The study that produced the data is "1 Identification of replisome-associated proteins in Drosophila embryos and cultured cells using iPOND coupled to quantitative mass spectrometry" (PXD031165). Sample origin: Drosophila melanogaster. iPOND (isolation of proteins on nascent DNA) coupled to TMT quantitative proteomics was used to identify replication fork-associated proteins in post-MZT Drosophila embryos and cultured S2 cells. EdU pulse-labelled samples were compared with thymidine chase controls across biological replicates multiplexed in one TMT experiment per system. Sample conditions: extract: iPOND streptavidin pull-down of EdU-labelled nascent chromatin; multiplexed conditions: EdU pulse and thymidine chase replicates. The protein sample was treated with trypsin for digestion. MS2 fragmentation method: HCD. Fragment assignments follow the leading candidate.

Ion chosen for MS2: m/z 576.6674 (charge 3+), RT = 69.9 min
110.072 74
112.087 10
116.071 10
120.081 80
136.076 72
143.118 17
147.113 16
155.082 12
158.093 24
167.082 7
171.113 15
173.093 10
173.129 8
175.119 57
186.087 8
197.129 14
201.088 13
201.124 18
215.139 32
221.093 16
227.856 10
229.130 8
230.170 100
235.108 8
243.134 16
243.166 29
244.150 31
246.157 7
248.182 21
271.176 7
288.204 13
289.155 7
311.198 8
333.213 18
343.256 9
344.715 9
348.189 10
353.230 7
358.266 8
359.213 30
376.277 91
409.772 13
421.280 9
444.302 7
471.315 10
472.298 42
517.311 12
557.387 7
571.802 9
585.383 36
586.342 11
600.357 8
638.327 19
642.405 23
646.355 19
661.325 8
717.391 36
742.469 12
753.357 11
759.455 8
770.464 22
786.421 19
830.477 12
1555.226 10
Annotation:
  112.087 imm(R-NH3)
  158.093 y1-NH3
  175.119 y1
  230.170 whole tag
  271.176 y2-NH3
  288.204 y2
  359.213 b1
  444.302 a2
  472.298 b2
  517.311 y4
  557.387 a3
  585.383 b3
  642.405 b4
  646.355 y5
  717.391 y6
  742.469 a5
  770.464 b5
  830.477 y7
Rank 1: [TMT6plex]-ELLGQQLAETQIR (near certain)
Chemical formula: C72[13C]4H131N20[15N]O24 | Calculated mass: 1726.9780 Da | Mass error: +1.3 ppm | Intensity explained: 35% | Measured neutral mass: 1726.980 Da